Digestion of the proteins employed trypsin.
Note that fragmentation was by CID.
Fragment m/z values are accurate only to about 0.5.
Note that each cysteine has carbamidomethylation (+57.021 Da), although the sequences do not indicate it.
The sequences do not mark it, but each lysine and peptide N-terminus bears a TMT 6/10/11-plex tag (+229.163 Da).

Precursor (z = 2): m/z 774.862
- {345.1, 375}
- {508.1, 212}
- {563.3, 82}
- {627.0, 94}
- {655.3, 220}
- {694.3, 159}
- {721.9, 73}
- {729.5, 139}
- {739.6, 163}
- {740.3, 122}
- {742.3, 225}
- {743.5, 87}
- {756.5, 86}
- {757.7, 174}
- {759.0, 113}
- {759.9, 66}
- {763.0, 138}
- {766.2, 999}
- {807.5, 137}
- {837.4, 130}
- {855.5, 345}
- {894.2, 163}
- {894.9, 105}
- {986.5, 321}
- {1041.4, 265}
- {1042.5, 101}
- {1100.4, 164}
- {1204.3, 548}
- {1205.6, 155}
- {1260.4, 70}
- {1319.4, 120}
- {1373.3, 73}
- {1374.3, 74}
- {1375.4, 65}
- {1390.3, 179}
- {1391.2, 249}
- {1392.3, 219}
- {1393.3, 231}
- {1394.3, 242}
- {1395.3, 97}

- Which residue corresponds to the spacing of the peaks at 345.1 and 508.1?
  The gap amounts to 163.0; the matching residue is tyrosine (Y) at residue mass 163.1.

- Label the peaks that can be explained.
  - 563.3: y4
- 694.3: y5
- 807.5: y6
- 894.2: y7
- 1041.4: y8
- 1204.3: y9
- 345.1: b1
- 508.1: b2
- 655.3: b3
- 742.3: b4
- 855.5: b5
- 986.5: b6
- 1100.4: b7
- 1260.4: b8
- 1374.3: b9
- 837.4: b5-H2O
- 766.2: prec-H2O^2
- 1042.5: y8 isotope
- 1375.4: b9 isotope

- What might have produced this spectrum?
  DYFSLMNCNR [very strong]